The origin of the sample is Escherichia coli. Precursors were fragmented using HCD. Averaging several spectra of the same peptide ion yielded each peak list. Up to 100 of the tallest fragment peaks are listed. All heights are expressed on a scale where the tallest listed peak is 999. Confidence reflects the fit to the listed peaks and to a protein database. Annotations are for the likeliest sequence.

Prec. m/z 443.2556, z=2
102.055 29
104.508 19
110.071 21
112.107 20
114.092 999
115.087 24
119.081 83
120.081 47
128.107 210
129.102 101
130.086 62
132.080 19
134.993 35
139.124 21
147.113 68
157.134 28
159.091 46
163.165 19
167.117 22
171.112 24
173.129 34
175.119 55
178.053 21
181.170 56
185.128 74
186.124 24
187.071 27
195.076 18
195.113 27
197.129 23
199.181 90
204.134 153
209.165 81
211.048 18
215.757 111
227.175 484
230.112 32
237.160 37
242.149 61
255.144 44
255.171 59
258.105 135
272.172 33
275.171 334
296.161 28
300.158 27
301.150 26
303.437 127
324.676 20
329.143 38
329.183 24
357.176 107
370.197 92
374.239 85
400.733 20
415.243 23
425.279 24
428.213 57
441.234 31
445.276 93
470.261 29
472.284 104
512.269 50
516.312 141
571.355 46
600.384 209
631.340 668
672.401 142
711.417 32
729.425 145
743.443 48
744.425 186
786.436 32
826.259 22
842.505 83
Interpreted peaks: 147.11 -> y1; 204.13 -> y2; 275.17 -> y3; 374.24 -> y4; 445.28 -> y5; 516.31 -> y6; 631.34 -> y7; 744.43 -> y8; 255.17 -> b2; 370.20 -> b3; 441.23 -> b4; 512.27 -> b5; 129.10 -> y1-H2O; 130.09 -> y1-NH3; 186.12 -> y2-H2O; 237.16 -> b2-H2O; 114.09 -> a1; 227.18 -> a2; 171.11 -> int AV; 187.07 -> int DA; 242.15 -> int AAV; 258.11 -> int DAA; 300.16 -> int LDA; 357.18 -> int DAAV
Suggested sequence: [Acetyl]-VLDAAVAGK [near certain]
Modifications: acetylation on the N-terminus
Formula: C39H68N10O13
Explained intensity: 61%
Bonds covered: 8 of 8
Protein: Elongation factor Ts (tsf, P0A6P1)
Position in protein: 96-104
Protein's organism: Escherichia coli
Residues the ladder does not order: none